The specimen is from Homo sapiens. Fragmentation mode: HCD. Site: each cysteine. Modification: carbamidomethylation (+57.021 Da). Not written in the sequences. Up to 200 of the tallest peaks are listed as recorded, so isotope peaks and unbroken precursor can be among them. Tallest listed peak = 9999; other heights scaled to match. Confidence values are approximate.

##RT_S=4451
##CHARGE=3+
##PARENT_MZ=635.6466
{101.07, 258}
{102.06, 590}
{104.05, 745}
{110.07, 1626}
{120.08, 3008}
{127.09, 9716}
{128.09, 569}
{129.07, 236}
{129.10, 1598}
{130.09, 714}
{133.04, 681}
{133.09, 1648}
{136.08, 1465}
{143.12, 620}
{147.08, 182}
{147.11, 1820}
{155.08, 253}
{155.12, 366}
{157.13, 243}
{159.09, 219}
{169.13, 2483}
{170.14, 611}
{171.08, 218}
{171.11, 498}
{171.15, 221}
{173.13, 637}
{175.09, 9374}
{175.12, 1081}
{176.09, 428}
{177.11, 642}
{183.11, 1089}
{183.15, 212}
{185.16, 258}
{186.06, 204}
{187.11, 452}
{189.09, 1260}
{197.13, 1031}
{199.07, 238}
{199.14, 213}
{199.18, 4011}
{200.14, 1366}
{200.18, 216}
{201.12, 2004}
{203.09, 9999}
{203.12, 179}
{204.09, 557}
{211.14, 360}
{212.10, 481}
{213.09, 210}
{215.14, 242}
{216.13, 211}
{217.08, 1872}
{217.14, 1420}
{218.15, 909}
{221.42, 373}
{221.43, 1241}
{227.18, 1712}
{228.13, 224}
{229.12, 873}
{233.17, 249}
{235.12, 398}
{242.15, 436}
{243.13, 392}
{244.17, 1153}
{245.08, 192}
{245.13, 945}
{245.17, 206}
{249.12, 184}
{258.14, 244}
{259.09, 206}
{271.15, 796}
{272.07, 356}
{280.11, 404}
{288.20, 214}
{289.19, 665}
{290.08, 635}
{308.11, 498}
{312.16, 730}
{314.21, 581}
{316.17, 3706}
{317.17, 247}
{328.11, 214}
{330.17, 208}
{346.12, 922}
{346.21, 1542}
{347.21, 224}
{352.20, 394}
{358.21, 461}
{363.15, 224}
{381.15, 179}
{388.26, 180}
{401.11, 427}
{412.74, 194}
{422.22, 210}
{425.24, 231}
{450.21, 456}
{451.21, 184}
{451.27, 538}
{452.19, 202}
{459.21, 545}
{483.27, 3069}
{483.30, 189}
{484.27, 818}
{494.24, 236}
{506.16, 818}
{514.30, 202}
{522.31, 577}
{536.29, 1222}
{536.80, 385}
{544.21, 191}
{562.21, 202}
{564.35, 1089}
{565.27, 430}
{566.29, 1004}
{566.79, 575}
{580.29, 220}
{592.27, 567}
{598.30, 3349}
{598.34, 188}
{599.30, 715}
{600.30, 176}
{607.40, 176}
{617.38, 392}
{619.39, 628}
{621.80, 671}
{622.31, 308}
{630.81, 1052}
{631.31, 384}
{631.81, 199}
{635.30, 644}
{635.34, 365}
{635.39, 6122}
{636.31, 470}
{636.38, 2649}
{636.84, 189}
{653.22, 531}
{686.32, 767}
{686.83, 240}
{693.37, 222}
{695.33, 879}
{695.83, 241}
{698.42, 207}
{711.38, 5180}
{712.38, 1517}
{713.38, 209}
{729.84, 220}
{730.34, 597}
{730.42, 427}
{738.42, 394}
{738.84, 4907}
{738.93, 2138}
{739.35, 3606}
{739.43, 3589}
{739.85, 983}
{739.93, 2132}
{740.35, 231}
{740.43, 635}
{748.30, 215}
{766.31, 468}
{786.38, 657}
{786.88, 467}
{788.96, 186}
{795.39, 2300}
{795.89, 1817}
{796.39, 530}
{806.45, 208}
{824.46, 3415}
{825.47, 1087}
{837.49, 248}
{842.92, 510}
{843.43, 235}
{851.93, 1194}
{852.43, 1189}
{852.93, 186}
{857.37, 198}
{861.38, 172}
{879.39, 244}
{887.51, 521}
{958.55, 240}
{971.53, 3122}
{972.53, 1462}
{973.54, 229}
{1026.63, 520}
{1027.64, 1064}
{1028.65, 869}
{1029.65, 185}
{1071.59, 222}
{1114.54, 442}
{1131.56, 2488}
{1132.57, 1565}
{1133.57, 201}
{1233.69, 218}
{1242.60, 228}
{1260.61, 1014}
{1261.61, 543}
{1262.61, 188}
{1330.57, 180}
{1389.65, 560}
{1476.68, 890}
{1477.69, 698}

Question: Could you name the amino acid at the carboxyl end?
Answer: Lysine, K.

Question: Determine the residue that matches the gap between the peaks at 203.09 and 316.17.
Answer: They sit 113.08 apart, and that matches leucine or isoleucine (L/I) (residue mass 113.08).

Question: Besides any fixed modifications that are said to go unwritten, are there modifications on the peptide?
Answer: No, none.

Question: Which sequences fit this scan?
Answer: AMLLSEECFILDHGAAK (99%)

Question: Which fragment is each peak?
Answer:
101.07  internal-GA-28
102.06  imm E
104.05  imm M
110.07  imm H
120.08  imm F
129.07  internal-GA
129.10  y(1)-18
130.09  y(1)-17
133.04  imm C(cam)
147.11  y(1)
175.09  a(2)
176.09  a(2) iso1
189.09  internal-SE-28
199.07  internal-SE-18
199.18  internal-LL-28
200.14  y(2)-18
200.18  internal-LL-28 iso1
201.12  y(2)-17
203.09  b(2)
204.09  b(2) iso1
217.08  internal-SE
217.14  internal-ML-28
218.15  y(2)
227.18  internal-LL
229.12  internal-LD
245.13  internal-ML
259.09  internal-EE
272.07  internal-EC-18
280.11  internal-CF-28
289.19  y(3)
290.08  internal-EC
308.11  internal-CF
312.16  internal-LSE-18
314.21  internal-LLS
316.17  b(3)
317.17  b(3) iso1
328.11  internal-SEE-18
330.17  internal-LSE
346.12  internal-SEE
346.21  y(4)
347.21  y(4) iso1
381.15  internal-DHGA
412.74  y(8)^2+
459.21  internal-LSEE
483.27  y(5)
484.27  y(5) iso1
506.16  internal-SEEC
566.29  y(10)^2+
566.79  y(10)^2+ iso1
580.29  y(6)-18
598.30  y(6)
599.30  y(6) iso1
600.30  y(6) iso2
621.80  y(11)-18^2+
630.81  y(11)^2+
631.31  y(11)^2+ iso1
631.81  y(11)^2+ iso2
686.32  y(12)-18^2+
686.83  y(12)-18^2+ iso1
693.37  y(7)-18
695.33  y(12)^2+
695.83  y(12)^2+ iso1
711.38  y(7)
712.38  y(7) iso1
713.38  y(7) iso2
729.84  y(13)-18^2+
738.84  y(13)^2+
739.35  y(13)^2+ iso1
739.85  y(13)^2+ iso2
740.35  y(13)^2+ iso3
786.38  y(14)-18^2+
786.88  y(14)-18^2+ iso1
795.39  y(14)^2+
795.89  y(14)^2+ iso1
796.39  y(14)^2+ iso2
806.45  y(8)-18
824.46  y(8)
825.47  y(8) iso1
842.92  y(15)-18^2+
843.43  y(15)-18^2+ iso1
851.93  y(15)^2+
852.43  y(15)^2+ iso1
852.93  y(15)^2+ iso2
971.53  y(9)
972.53  y(9) iso1
973.54  y(9) iso2
1114.54  y(10)-17
1131.56  y(10)
1132.57  y(10) iso1
1133.57  y(10) iso2
1242.60  y(11)-18
1260.61  y(11)
1261.61  y(11) iso1
1262.61  y(11) iso2
1389.65  y(12)
1476.68  y(13)
1477.69  y(13) iso1

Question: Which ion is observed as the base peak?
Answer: m/z 203.09: b(2), the first 2 residues (AM), charge 1+.

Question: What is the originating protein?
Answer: Scinderin (SCIN, Q9Y6U3), residues 275 to 291.